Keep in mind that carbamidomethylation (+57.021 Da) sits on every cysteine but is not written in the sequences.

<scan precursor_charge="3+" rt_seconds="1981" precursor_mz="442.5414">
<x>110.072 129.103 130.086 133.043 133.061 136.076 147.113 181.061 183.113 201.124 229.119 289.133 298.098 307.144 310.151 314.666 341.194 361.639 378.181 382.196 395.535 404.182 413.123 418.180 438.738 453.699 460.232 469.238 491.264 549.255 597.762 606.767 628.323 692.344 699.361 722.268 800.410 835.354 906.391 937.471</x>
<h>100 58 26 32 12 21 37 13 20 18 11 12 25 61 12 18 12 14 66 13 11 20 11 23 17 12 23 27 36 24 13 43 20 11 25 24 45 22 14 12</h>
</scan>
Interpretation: IDCHTAHIACK (confidence 50%); LDCHTAHIACK (confidence 50%)
The sequence fits with Ile and with Leu.
What each peak is, assuming the first: [(110.072, "H immonium"), (378.181, "y3"), (307.144, "y2"), (129.103, "y1-H2O"), (800.410, "y7"), (606.767, "y10(2+)"), (147.113, "y1"), (491.264, "y4"), (133.043, "C(cam) immonium"), (469.238, "y8(2+)"), (130.086, "y1-NH3"), (298.098, "internal-CH"), (699.361, "y6"), (549.255, "y9(2+)"), (418.180, "b7(2+)"), (460.232, "y8-H2O(2+)"), (835.354, "b7"), (628.323, "y5"), (314.666, "y5(2+)"), (201.124, "a2"), (597.762, "y10-H2O(2+)"), (310.151, "internal-HTA"), (937.471, "y8"), (289.133, "y2-H2O"), (229.119, "b2"), (413.123, "internal-DCH")]

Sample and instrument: Sample species: Homo sapiens. Recorded for this sample: material: stimulated saliva; extract: LysC and trypsin digest; method: nano-LC C18 reversed phase, Q Exactive HF, top12 DDA HCD. Tandem mass spectra were obtained by HCD.